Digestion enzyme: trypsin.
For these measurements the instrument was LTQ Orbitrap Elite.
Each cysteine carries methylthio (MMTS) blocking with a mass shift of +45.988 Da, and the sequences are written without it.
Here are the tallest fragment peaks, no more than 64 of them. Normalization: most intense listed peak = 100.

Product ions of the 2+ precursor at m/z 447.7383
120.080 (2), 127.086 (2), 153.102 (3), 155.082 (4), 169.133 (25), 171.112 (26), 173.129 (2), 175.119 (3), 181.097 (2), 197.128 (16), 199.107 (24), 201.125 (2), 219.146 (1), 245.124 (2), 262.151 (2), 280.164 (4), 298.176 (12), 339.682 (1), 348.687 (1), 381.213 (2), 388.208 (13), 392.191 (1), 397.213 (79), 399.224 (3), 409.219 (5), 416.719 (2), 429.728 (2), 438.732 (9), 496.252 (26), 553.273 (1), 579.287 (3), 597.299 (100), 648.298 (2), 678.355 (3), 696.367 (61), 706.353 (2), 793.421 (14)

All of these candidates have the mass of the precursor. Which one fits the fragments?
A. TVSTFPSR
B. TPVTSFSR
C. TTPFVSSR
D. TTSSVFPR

B, sequence TPVTSFSR.

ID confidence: 99%
Peak assignments:
ion	m/z
y1	175.119
y2	262.151
y3	409.219
y4	496.252
y5	597.299
y6	696.367
y6(2+)	348.687
y7	793.421
y7(2+)	397.213
b2	199.107
b3	298.176
b4	399.224
y2-NH3	245.124
y3-NH3	392.191
y5-H2O	579.287
y6-H2O	678.355
y6-H2O(2+)	339.682
y7-H2O(2+)	388.208
b2-H2O	181.097
b3-H2O	280.164
b4-H2O	381.213
a2	171.112
prec-H2O(2+)	438.732
internal PV-CO	169.133
internal VT-CO	173.129
internal PV	197.128
internal VT	201.125
Imm-F	120.080